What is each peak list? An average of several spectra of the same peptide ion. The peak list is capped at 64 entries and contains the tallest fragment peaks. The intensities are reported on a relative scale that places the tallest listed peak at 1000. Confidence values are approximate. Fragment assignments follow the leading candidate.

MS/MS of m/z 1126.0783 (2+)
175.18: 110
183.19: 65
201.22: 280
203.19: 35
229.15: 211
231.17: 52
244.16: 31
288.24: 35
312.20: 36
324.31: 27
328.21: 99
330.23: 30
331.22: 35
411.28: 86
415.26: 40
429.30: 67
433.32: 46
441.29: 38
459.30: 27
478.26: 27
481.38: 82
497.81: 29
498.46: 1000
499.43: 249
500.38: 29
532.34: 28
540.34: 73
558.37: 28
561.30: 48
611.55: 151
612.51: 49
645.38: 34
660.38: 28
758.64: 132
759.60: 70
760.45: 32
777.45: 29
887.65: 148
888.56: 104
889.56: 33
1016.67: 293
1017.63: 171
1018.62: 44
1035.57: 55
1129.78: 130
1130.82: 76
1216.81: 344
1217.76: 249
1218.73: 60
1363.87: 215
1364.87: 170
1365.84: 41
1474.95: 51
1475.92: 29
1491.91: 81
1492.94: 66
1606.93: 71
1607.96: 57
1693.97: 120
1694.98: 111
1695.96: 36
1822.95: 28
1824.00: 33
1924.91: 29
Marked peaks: y1 = 175.18; y2 = 288.24; y4 = 498.46; y5 = 611.55; y6 = 758.64; y7 = 887.65; y8 = 1016.67; y9 = 1129.78; y10 = 1216.81; y11 = 1363.87; y12 = 1491.91; y13 = 1606.93; y14 = 1693.97; b2 = 229.15; b3 = 328.21; b4 = 429.30; b5 = 558.37; b6 = 645.38; b7 = 760.45; b9 = 1035.57; y4-NH3 = 481.38; y12-NH3 = 1474.95; b4-H2O = 411.28; b5-H2O = 540.34; a2 = 201.22; y4+i = 499.43; y5+i = 612.51; y6+i = 759.60; y8+i = 1017.63; y9+i = 1130.82; y10+i = 1217.76; y11+i = 1364.87; y12-NH3+i = 1475.92; y12+i = 1492.94; y13+i = 1607.96; y14+i = 1694.98
Interpretation: DIVTESDQFSIEEFIPLLR
Posterior probability: 0.99
Next best: nothing close
Elemental formula: C102H159N23O34; Theoretical neutral mass: 2250.1420 Da; Share of listed intensity explained: 83%; Order not fixed by the main ion series: D1-I2, P16-L17

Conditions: Organism of origin: Zea mays. Dissociation method: HCD. Expect fragment mass errors of up to 0.5 m/z.